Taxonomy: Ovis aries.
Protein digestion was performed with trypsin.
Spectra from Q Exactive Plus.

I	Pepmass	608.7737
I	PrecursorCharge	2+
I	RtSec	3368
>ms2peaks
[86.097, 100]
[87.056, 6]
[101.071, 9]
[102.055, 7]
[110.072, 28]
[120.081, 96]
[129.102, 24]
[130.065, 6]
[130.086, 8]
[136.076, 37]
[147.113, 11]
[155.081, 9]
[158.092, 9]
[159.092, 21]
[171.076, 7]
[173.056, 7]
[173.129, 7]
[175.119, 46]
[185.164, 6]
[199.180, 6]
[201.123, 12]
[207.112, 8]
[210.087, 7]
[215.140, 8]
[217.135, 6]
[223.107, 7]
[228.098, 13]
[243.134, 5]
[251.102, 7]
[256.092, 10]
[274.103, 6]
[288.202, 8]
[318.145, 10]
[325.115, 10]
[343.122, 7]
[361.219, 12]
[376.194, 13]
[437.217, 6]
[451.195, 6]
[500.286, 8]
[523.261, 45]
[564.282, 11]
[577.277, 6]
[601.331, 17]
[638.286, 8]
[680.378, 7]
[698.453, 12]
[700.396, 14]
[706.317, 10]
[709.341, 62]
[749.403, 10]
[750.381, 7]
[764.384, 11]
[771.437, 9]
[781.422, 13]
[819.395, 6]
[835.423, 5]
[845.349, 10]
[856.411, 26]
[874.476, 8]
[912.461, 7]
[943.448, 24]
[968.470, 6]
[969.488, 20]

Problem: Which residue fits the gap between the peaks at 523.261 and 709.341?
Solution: Measured gap 186.080 versus residue mass 186.079: a match to tryptophan (W).

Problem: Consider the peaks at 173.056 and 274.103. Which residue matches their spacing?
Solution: The separation is 101.047, consistent with threonine (T) at residue mass 101.048.

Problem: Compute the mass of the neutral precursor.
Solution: 1215.533 Da, obtained as 2 × (m/z − 1.00728).

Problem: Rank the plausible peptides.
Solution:
1. DGTSFWFSNR: 99%

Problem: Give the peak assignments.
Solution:
m/z 175.119: y_1
m/z 376.194: y_3
m/z 523.261: y_4
m/z 709.341: y_5
m/z 856.411: y_6
m/z 943.448: y_7
m/z 173.056: b_2
m/z 274.103: b_3
m/z 158.092: y_1-NH3
m/z 256.092: b_3-H2O
m/z 343.122: b_4-H2O
m/z 87.056: N immonium
m/z 120.081: F immonium
m/z 159.092: W immonium

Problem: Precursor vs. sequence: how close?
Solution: From the calculated m/z, 608.7727, an error of +1.6 ppm follows.

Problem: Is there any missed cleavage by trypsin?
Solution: Count: 0.

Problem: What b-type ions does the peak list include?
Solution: b2 and b3.